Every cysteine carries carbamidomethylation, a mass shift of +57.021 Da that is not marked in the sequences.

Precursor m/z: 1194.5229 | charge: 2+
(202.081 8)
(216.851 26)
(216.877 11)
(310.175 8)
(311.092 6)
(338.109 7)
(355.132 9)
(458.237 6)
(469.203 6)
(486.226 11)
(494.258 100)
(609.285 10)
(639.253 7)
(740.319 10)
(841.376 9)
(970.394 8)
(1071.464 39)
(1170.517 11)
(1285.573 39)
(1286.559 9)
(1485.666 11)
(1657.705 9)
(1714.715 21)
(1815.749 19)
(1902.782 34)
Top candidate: GNSNISTGGDSIDVTETMDPSYK - high, 90%
Formula: C97H154N26O42S
Mass error: -5.1 ppm
Explained intensity: 84%
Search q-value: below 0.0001
Source protein: Glutathione biosynthesis bifunctional protein GshAB (gshAB, Q8DW15)
Location: 656-678
Species: Streptococcus mutans
Measured neutral mass: 2387.031 Da
Matched peaks:
(202.081 8) (internal NS)
(216.851 26) (n/a)
(216.877 11) (n/a)
(310.175 8) (y2)
(311.092 6) (n/a)
(338.109 7) (n/a)
(355.132 9) (b4-H2O)
(458.237 6) (n/a)
(469.203 6) (b5-NH3)
(486.226 11) (b5)
(494.258 100) (y4)
(609.285 10) (y5)
(639.253 7) (n/a)
(740.319 10) (y6)
(841.376 9) (y7)
(970.394 8) (y8)
(1071.464 39) (y9)
(1170.517 11) (y10)
(1285.573 39) (y11)
(1286.559 9) (n/a)
(1485.666 11) (y13)
(1657.705 9) (y15)
(1714.715 21) (y16)
(1815.749 19) (y17)
(1902.782 34) (y18)

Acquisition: Sample: Streptococcus mutans serotype C. Peptides were produced with trypsin as the protease. Acquired on Q Exactive HF.